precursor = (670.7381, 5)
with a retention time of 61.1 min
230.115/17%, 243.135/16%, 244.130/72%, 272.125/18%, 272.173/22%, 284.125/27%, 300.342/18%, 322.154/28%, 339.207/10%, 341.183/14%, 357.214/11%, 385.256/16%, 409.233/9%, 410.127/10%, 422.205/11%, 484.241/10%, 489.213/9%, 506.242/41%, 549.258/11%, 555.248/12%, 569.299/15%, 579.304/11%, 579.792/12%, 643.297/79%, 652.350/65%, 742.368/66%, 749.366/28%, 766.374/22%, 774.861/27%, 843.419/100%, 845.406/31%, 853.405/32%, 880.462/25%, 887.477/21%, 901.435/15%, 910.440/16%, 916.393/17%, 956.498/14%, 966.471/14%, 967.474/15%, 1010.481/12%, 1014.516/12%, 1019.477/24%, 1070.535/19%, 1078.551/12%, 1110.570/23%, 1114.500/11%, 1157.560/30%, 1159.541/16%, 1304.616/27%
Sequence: IDKPDAASEDELRQHLNLFSNITVHNNMK [0.90]
PTMs: none; Precursor error: +0.6 ppm; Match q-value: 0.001; Taxon: Plasmodium falciparum; Order not shown by the fragments: I1-K3, P4-D5, A6-H15, N17-L18, N26-K29
Peak identities:
| m/z | ion |
|---|---|
| 230.115 | AAS internal |
| 243.135 | EL internal |
| 244.130 | DK internal |
| 284.125 | PDA internal |
| 322.154 | y5^2 |
| 339.207 | b3-H2O |
| 341.183 | DKP internal |
| 357.214 | b3 |
| 422.205 | y7^2 |
| 489.213 | y4-NH3 |
| 506.242 | y4 |
| 569.299 | b5 |
| 643.297 | y5 |
| 742.368 | y6 |
| 766.374 | y13^2 |
| 843.419 | y7 |
| 853.405 | b15^2 |
| 901.435 | b16-NH3^2 |
| 956.498 | y8 |
| 1014.516 | b18-H2O^2 |
| 1070.535 | y9 |
| 1157.560 | y10 |
| 1304.616 | y11 |

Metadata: Organism of origin: Plasmodium falciparum 3D7. Protease for the digest: trypsin. Instrument used: Q Exactive HF-X. Fragmentation used: HCD.